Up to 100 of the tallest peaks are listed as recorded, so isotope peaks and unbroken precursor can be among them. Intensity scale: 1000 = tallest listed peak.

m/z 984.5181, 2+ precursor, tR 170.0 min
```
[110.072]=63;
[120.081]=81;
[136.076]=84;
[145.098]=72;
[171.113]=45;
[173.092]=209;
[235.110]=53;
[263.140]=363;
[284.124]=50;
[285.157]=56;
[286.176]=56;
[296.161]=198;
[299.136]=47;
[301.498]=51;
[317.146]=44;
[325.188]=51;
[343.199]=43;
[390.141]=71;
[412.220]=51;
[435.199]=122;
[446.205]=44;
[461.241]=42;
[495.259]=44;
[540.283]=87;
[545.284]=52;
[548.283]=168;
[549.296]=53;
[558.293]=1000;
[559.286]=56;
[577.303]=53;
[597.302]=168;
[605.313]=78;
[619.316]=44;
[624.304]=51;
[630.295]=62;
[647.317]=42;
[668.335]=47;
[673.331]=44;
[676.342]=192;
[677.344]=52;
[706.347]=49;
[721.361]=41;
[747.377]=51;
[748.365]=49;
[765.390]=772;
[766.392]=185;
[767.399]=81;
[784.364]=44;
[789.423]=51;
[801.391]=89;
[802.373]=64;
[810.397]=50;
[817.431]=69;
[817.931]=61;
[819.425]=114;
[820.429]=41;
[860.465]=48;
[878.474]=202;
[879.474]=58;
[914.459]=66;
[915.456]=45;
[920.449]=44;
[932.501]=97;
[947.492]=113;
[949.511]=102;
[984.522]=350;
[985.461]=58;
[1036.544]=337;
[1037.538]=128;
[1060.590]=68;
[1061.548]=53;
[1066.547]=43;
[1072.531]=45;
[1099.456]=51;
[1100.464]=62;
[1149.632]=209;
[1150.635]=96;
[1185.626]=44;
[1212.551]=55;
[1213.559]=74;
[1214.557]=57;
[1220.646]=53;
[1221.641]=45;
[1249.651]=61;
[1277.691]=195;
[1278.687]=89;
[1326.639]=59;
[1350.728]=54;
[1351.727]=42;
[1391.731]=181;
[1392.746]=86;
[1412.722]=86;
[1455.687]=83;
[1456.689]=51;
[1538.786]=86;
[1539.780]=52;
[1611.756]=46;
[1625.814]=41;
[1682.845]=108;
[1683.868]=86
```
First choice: TAIGSFNGALSALPAHELGAA
Est. probability: 0.90
Elemental formula: C87H138N24O28
Calculated mass: 1967.0112 Da
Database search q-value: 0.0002
Observed mass: 1967.022 Da
Residues the ladder does not order: T1-A2, H16-E17, L18-A21
Ions assigned:
m/z 110.072: imm. H
m/z 120.081: imm. F
m/z 145.098: a_2
m/z 171.113: internal IG
m/z 173.092: b_2
m/z 235.110: internal SF
m/z 286.176: b_3
m/z 325.188: b_4-H2O
m/z 343.199: b_4
m/z 412.220: b_5-H2O
m/z 435.199: internal PAHE
m/z 548.283: internal PAHEL
m/z 559.286: b_6-H2O
m/z 577.303: b_6
m/z 597.302: y_6
m/z 668.335: y_7
m/z 673.331: b_7-H2O
m/z 747.377: y_8-H2O
m/z 748.365: b_8
m/z 765.390: y_8
m/z 766.392: y_8 13C
m/z 767.399: y_8 13C2
m/z 801.391: b_9-H2O
m/z 802.373: b_9-NH3
m/z 810.397: b_17-H2O²⁺
m/z 819.425: b_17²⁺
m/z 860.465: y_9-H2O
m/z 878.474: y_9
m/z 879.474: y_9 13C
m/z 914.459: b_10-H2O
m/z 915.456: b_10-H2O 13C
m/z 932.501: b_10
m/z 949.511: y_10
m/z 984.522: p²⁺
m/z 1036.544: y_11
m/z 1072.531: b_12-H2O
m/z 1149.632: y_12
m/z 1150.635: y_12 13C
m/z 1185.626: b_13-H2O
m/z 1220.646: y_13
m/z 1221.641: y_13 13C
m/z 1277.691: y_14
m/z 1278.687: y_14 13C
m/z 1391.731: y_15
m/z 1538.786: y_16
m/z 1539.780: y_16 13C
m/z 1625.814: y_17
m/z 1682.845: y_18

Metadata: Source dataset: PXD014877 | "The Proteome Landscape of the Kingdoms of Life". Sample details: organism: Gallus gallus; fraction: high-pH fraction 7. Proteolysis was carried out with trypsin. MS/MS on Q Exactive, fragmentation by HCD.